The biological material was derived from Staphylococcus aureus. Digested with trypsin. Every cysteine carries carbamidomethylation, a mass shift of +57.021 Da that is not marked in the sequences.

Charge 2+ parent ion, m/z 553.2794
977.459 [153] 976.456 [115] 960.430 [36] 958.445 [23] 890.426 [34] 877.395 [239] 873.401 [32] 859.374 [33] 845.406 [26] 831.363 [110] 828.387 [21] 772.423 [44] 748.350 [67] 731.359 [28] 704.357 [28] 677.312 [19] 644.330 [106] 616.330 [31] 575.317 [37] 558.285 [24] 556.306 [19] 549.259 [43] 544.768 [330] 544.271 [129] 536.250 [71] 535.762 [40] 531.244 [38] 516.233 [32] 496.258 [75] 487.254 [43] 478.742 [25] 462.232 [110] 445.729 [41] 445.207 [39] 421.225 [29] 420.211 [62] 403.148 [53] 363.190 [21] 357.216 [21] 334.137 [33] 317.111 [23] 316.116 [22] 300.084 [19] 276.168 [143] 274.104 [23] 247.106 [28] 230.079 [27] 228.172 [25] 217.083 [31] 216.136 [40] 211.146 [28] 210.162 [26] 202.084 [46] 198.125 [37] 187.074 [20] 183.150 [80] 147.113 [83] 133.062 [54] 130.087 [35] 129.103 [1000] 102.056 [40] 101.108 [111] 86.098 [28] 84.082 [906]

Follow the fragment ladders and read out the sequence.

The precursor has m/z 553.2794 and charge 2+, which gives a neutral mass of 1104.544 Da.

The y ions, taken from the C-terminus, build up from water plus a proton (19.018):
y1 133.062: +114.044 = N
y2 247.106: +114.044 = N
y3 334.137: +87.031 = S
y4 462.232: +128.095 = K
y5 575.317: +113.085 = L/I
y6 704.357: +129.040 = E
y ion 890.426: +186.069 = a gap that could be W, or A + D, or E + G
y ion 977.459: +87.033 = S
Last y ion to whole peptide (MH+): 128.09 = K

b ladder as read from the N-terminus, with a proton (1.007) as the base:
b2 216.136: +215.129 = a gap that could be K + S
b ion 531.244: +315.108 = a gap that could be E + W
b ion 644.330: +113.086 = L/I
b ion 772.423: +128.093 = K
Remaining mass between the last b ion and MH+ - H2O: 315.12 = a gap that could be E + W

Partial sequence: KS{186.069}ELKSNN. I and L are not distinguished.

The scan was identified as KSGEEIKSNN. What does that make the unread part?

186.069: GE, 186.064 by calculation
The peptide's calculated mass is 1104.541 Da.

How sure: very high, 99%
Assignments:
m/z 84.082: K-NH3 immonium
m/z 86.098: L/I immonium
m/z 101.108: a1
m/z 102.056: E immonium
m/z 133.062: y1
m/z 198.125: b2-H2O
m/z 216.136: b2
m/z 230.079: y2-NH3
m/z 247.106: y2
m/z 274.104: internal SGE
m/z 316.116: internal GEE
m/z 317.111: y3-NH3
m/z 334.137: y3
m/z 403.148: internal SGEE
m/z 421.225: b8-H2O^2
m/z 445.207: y4-NH3
m/z 462.232: y4
m/z 478.742: b9-NH3^2
m/z 487.254: b9^2
m/z 531.244: b5
m/z 544.271: precursor-H2O^2
m/z 544.768: precursor-NH3^2
m/z 558.285: y5-NH3
m/z 575.317: y5
m/z 616.330: a6
m/z 644.330: b6
m/z 704.357: y6
m/z 772.423: b7
m/z 873.401: y8-NH3
m/z 890.426: y8
m/z 960.430: y9-NH3
m/z 977.459: y9